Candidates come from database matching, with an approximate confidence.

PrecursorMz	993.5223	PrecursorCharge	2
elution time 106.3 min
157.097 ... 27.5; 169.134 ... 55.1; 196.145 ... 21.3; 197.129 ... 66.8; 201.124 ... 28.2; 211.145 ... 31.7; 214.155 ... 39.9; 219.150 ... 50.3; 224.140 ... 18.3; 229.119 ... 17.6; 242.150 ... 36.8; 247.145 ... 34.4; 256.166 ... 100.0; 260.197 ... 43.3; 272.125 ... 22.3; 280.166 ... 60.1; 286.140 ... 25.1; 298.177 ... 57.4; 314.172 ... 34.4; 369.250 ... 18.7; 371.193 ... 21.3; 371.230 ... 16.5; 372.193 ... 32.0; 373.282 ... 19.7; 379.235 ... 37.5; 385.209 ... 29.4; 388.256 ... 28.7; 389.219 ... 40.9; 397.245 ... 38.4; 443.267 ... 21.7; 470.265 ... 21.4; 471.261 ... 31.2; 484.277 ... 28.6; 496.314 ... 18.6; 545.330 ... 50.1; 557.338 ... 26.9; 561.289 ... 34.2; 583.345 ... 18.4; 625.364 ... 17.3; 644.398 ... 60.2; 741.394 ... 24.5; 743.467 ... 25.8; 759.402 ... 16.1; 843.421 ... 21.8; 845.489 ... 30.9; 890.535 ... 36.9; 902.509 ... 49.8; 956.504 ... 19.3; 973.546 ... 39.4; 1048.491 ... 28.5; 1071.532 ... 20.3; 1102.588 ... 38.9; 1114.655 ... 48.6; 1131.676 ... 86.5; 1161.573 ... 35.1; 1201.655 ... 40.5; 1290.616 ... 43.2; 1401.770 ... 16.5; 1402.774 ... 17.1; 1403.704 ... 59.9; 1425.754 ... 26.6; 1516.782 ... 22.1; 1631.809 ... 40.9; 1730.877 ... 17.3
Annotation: 260.197 y2+ | 561.289 y5+ | 1048.491 y9+ | 1161.573 y10+ | 1290.616 y11+ | 1403.704 y12+ | 1516.782 y13+ | 1631.809 y14+ | 1730.877 y15+ | 157.097 b2+ | 256.166 b3+ | 470.265 b5+ | 583.345 b6+ | 1425.754 b13+ | 371.230 y3-H2O+ | 956.504 y17-NH3++ | 314.172 internal VVD
Proposed sequence: GVVVDILELSREN[+0.9840]GDELK
Confidence in the match: 95%
Mods: deamidation on N13
Chemical formula: C85H144N22O32
Monoisotopic mass: 1985.0317 Da
Mass error: -0.8 ppm
Bond coverage: 10 of 17
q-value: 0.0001
From protein: DNA-directed RNA polymerase subunit beta (rpoB, Q8RHI6)
Position in protein: 877-894
Protein's organism: Fusobacterium nucleatum
Order taken from the database: G1-V2, S10-N13, G14-E16, L17-K18

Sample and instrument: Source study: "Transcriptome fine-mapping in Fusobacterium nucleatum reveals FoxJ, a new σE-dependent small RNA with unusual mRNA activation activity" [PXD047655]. Sample from Fusobacterium nucleatum subsp. nucleatum ATCC 23726. Cleaved with trypsin. Instrument: Orbitrap Fusion (fragmentation by HCD).